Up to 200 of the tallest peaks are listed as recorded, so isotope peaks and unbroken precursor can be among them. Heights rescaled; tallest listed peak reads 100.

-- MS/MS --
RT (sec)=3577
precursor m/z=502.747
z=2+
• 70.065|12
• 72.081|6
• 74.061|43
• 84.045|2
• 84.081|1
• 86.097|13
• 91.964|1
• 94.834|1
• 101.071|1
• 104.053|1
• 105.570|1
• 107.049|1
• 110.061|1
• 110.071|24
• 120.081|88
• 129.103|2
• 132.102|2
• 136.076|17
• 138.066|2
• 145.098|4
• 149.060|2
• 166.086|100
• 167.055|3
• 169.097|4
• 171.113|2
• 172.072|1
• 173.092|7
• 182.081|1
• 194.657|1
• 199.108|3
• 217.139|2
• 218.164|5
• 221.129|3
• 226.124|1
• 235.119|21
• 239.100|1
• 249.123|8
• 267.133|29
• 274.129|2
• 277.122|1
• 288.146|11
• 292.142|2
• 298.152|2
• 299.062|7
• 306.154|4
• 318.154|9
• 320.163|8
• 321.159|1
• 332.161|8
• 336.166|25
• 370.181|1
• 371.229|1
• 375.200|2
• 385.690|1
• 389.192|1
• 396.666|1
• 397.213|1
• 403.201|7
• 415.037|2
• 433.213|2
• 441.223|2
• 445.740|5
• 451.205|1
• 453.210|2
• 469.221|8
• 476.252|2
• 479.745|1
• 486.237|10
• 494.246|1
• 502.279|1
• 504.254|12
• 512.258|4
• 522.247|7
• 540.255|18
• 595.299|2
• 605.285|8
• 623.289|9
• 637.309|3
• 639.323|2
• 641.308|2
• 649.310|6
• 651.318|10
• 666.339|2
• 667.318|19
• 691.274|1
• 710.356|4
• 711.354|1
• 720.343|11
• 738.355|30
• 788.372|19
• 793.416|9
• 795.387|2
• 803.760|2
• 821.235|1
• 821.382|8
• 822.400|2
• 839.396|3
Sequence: TPHPAYATF
Conf.: near certain
Modified residues: none
Molecular formula: C48H65N11O13
Intensity explained: 71%
Protein match: [Pyruvate dehydrogenase [acetyl-transferring]]-phosphatase 1, mitochondrial (PDP1, Q9P0J1)
Residues: 47-55
Organism: Homo sapiens
Measured neutral mass: 1003.479 Da
Ion assignments: 70.065: imm(P), 74.061: a1, 110.071: imm(H), 120.081: imm(F), 136.076: imm(Y), 145.098: int(AT-CO), 166.086: y1, 169.097: int(PA), 171.113: a2, 173.092: int(AT), 199.108: b2, 235.119: int(PH), 249.123: y2-H2O, 267.133: y2, 306.154: int(HPA), 318.154: b3-H2O, 320.163: y3-H2O, 332.161: int(PAY), 336.166: b3, 469.221: int(HPAY), 637.309: int(PHPAYA), 639.323: a6, 649.310: b6-H2O, 651.318: y6-H2O, 667.318: b6, 710.356: a7, 711.354: a7 M+1, 720.343: b7-H2O, 738.355: b7, 788.372: y7-H2O, 839.396: b8

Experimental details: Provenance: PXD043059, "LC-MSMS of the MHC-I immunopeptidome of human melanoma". Sampled organism(s): Homo sapiens. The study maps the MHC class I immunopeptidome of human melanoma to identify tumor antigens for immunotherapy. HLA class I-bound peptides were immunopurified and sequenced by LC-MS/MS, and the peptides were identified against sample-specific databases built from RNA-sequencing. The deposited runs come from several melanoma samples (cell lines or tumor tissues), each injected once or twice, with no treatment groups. Sample details: extract: MHC class I immunoprecipitated peptides. Digestion enzyme: none used. Run on orbitrap.